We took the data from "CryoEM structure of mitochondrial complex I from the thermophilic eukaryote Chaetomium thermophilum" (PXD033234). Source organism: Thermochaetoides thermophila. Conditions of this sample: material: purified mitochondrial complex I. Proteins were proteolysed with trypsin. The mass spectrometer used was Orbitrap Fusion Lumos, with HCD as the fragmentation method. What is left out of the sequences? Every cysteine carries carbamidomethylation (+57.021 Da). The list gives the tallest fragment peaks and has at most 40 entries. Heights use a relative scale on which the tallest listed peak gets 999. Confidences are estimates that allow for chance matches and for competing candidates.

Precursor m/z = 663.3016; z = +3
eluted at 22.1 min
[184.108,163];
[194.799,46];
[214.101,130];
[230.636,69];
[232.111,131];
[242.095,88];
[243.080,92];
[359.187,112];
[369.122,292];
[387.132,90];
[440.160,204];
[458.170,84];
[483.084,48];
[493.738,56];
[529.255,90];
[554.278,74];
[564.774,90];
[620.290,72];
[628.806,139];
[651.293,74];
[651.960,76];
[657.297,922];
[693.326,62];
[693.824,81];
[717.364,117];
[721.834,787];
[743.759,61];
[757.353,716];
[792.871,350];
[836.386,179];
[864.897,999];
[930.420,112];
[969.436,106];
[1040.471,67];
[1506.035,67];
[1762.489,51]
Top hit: QMGSAAGEQAAGPDQERER, probability 0.99
Modified residues: none | Molecular formula: C77H126N28O32S | Monoisotopic mass: 1986.8814 Da | Precursor error: +0.8 ppm | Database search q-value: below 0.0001 | Stretches of unproven order: G12-D14, Q15-E16, R17-R19
Peak labels: y3^2+ (230.636); a2 (232.111); b2-H2O (242.095); b2-NH3 (243.080); y5^2+ (359.187); b4-NH3 (387.132); b5-NH3 (458.170); y8^2+ (493.738); y9^2+ (529.255); y10^2+ (564.774); y11-NH3^2+ (620.290); y11^2+ (628.806); parent-H2O^3+ (657.297); y12^2+ (693.326); y12^2+ M+1 (693.824); y5 (717.364); y13^2+ (721.834); y14^2+ (757.353); y15^2+ (792.871); y16^2+ (836.386); y17^2+ (864.897); y18^2+ (930.420); y8-NH3 (969.436); y9-NH3 (1040.471)